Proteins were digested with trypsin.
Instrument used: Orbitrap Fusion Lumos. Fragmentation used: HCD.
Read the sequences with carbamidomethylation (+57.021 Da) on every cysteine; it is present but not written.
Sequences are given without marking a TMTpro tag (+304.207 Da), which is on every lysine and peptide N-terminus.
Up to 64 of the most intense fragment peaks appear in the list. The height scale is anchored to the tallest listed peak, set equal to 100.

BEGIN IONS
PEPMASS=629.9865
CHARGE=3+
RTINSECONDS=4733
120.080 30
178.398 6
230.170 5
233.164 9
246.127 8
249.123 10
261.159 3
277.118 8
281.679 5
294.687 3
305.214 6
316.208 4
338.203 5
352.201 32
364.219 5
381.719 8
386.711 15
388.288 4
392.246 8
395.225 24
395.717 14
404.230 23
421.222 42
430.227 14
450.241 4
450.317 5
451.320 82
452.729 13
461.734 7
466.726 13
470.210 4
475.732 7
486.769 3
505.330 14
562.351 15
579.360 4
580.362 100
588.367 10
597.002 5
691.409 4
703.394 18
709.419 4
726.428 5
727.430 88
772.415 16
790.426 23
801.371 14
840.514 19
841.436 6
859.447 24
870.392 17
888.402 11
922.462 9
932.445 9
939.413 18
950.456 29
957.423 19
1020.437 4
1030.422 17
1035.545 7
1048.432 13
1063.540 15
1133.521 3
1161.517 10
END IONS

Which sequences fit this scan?
1. SLT[Phospho]DSCLFEK (0.99)

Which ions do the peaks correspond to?
y1 (451.320), y2 (580.362), y3 (727.430), y3²⁺ (364.219), y4 (840.514), b1 (392.246), b2 (505.330), b4 (801.371), b5 (888.402), b6 (1048.432), b7 (1161.517), y2-H2O (562.351), y2-H2O²⁺ (281.679), y3-H2O (709.419), b3-H3PO4 (588.367), b4-H3PO4 (703.394), b5-H3PO4 (790.426), b5-H2O (870.392), b6-H3PO4 (950.456), b6-H2O (1030.422), b7-H3PO4 (1063.540), a6 (1020.437), a7 (1133.521), internal-LF-CO (233.164), internal-FE-CO (249.123), internal-LF (261.159), internal-FE (277.118), F immonium (120.080), intact tag (305.214)